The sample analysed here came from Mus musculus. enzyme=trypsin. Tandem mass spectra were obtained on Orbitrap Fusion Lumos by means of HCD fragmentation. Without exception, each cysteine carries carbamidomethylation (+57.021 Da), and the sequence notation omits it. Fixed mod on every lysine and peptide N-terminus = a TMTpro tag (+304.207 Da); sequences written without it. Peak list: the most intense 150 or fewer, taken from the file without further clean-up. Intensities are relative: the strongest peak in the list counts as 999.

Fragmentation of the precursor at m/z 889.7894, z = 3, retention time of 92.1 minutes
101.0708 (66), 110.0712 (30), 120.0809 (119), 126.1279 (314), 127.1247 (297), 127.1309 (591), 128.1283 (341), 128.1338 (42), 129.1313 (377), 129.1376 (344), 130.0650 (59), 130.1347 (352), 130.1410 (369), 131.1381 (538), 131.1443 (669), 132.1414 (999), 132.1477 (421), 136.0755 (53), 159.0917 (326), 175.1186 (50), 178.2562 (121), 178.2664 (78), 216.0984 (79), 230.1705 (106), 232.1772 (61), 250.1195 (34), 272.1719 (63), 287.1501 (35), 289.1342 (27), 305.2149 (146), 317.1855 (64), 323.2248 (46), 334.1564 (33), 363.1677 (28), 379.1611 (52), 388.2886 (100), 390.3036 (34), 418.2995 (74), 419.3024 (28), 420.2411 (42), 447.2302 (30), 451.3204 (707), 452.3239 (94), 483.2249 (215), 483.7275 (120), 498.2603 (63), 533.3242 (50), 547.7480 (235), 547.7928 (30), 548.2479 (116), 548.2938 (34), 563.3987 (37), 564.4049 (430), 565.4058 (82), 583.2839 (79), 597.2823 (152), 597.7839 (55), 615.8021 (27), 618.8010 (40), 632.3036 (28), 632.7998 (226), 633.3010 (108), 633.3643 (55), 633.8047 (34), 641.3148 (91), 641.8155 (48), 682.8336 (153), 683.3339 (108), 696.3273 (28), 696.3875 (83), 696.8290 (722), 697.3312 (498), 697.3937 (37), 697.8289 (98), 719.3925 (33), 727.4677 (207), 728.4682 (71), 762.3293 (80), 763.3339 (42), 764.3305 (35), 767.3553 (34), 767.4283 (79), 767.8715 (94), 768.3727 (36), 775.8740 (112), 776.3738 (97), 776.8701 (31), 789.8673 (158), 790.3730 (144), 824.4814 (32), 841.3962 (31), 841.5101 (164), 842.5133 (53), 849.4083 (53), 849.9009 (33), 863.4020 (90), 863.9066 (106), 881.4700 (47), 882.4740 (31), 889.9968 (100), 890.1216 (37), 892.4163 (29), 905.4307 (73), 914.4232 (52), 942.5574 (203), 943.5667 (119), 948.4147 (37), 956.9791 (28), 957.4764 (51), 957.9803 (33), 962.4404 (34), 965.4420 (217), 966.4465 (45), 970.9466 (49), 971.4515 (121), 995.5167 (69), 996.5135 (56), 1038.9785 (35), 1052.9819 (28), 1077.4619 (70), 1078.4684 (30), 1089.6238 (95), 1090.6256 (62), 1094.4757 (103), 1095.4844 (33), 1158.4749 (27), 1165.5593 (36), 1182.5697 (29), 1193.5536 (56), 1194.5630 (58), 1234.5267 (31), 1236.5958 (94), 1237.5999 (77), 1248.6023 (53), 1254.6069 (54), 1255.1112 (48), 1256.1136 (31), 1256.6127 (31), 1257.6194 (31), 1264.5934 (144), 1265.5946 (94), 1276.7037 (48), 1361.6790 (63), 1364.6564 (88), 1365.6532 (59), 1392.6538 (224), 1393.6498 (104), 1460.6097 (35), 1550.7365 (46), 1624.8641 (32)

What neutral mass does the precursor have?
2666.346 Da, which is the difference m/z − 1.00728 multiplied by 3.

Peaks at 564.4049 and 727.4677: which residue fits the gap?
That is a gap of 163.0628, so it matches tyrosine (Y) (residue mass 163.0633).

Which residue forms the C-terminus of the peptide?
Residue: lysine (K).

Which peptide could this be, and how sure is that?
GRDCGDEVAQWFTNYLK
Posterior probability: 0.99

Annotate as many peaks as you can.
101.07 is imm Q, 120.08 is imm F, 126.13 is tag reporter, 127.12 is tag reporter, 127.13 is tag reporter, 128.13 is tag reporter, 128.13 is tag reporter, 129.13 is tag reporter, 129.14 is tag reporter, 130.13 is tag reporter, 130.14 is tag reporter, 131.14 is tag reporter, 131.14 is tag reporter, 132.14 is tag reporter, 132.15 is tag reporter, 136.08 is imm Y, 159.09 is imm W, 216.10 is int. TN, 305.21 is tag ion, 317.19 is b3++, 334.16 is int. WF, 363.17 is int. FTN, 379.16 is int. TNY, 451.32 is y1, 452.32 is y1 13C, 483.22 is b6++, 483.73 is b6++ 13C, 547.75 is b7++, 548.25 is b7++ 13C, 564.40 is y2, 565.41 is y2 13C, 597.28 is b8++, 597.78 is b8++ 13C, 632.80 is b9++, 633.30 is b9++ 13C, 633.36 is b3, 633.80 is b9++ 13C2, 696.83 is b10++, 697.33 is b10++ 13C, 697.83 is b10++ 13C2, 727.47 is y3, 728.47 is y3 13C, 789.87 is b11++, 790.37 is b11++ 13C, 824.48 is y4-NH3, 841.51 is y4, 842.51 is y4 13C, 863.40 is b12++, 863.91 is b12++ 13C, 942.56 is y5, 943.57 is y5 13C, 948.41 is b6-NH3, 962.44 is b14-NH3++, 965.44 is b6, 966.45 is b6 13C, 970.95 is b14++, 1077.46 is b7-NH3, 1078.47 is b7-NH3 13C, 1089.62 is y6, 1090.63 is y6 13C, 1094.48 is b7, 1095.48 is b7 13C, 1165.56 is a8, 1193.55 is b8, 1194.56 is b8 13C, 1236.60 is a9, 1237.60 is a9 13C, 1264.59 is b9, 1265.59 is b9 13C, 1364.66 is a10, 1365.65 is a10 13C, 1392.65 is b10, 1393.65 is b10 13C

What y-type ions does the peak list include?
y1, y2, y3, y4, y5 and y6.